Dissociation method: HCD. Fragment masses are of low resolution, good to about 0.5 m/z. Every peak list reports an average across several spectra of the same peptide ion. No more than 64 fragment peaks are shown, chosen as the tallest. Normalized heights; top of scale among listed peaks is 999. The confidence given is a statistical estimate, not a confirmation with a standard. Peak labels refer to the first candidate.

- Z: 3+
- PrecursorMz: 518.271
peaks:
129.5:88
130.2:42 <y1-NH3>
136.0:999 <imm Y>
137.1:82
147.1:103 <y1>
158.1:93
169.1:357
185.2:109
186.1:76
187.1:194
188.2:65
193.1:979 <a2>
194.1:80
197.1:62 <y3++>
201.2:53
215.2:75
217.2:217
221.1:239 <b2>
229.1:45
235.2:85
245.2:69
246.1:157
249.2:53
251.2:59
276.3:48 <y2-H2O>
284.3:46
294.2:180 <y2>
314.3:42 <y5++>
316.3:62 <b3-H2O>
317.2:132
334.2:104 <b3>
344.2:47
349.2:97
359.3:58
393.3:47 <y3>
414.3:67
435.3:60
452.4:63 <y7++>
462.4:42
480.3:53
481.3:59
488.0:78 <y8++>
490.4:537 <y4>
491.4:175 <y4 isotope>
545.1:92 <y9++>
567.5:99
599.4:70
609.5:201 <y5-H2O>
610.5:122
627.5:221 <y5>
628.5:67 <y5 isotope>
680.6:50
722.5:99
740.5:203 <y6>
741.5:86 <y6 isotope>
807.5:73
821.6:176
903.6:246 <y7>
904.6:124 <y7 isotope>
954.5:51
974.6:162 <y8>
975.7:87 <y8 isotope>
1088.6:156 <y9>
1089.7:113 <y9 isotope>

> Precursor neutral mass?
1551.791 Da, where the mass equals 3 times (m/z − 1.00728).

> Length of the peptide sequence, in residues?
Its length is 13 residues.

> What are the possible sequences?
GYLMNAYIHPVFK (prob. 99%)

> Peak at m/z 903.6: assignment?
Identity of m/z 903.6: y7 - the last 7 residues (YIHPVFK), charge 1+.

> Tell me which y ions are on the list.
y1, y2, y3, y4, y5, y6, y7, y8 and y9.

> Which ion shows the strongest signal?
m/z 136.0 represents imm Y, namely the immonium ion of tyrosine.